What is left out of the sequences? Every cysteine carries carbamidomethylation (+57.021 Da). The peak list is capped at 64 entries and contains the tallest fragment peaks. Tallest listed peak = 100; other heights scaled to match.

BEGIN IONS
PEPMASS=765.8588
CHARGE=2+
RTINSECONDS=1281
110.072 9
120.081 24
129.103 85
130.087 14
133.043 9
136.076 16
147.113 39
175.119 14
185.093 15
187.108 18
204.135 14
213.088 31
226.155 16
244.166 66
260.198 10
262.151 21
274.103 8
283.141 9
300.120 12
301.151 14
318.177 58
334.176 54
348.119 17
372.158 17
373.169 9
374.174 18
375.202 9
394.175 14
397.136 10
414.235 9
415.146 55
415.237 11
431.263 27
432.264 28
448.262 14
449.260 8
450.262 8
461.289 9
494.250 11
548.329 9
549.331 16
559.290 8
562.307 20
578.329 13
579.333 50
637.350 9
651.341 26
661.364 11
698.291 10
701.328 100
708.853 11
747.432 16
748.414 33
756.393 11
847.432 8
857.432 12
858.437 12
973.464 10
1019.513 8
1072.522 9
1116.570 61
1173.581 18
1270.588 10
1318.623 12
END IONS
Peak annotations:
129.103  y1-H2O
1116.570  y10
415.146  b4
147.113  y1
213.088  b2
185.093  a2
130.087  y1-NH3
1318.623  y12
300.120  b3
661.364  y5
397.136  b4-H2O
461.289  y3
847.432  y7
1019.513  y9
Proposed peptide: PDSDPTAADAEWKK
How sure: 99%
Modifications: none; Molecular formula: C66H99N17O25; Theoretical neutral mass: 1529.6998 Da; Precursor error: +2.1 ppm; Cleavages seen: 8 of 13; Precursor neutral mass: 1529.703 Da; Specificity: one end was not made by the enzyme; Residues the ladder does not order: P1-D2, T6-A7, A8-D9, A10-E11, W12-K13

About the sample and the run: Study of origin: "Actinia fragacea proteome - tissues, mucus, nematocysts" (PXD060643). Sample: Actinia fragacea. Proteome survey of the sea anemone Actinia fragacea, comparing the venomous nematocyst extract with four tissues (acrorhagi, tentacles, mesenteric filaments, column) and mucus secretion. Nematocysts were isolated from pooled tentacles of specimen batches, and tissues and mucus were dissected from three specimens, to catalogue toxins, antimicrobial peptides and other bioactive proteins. Sample details: extract: SDT buffer protein extract, trypsin digest. Protease: trypsin. Fragment spectra were generated by HCD and measured on Q Exactive HF.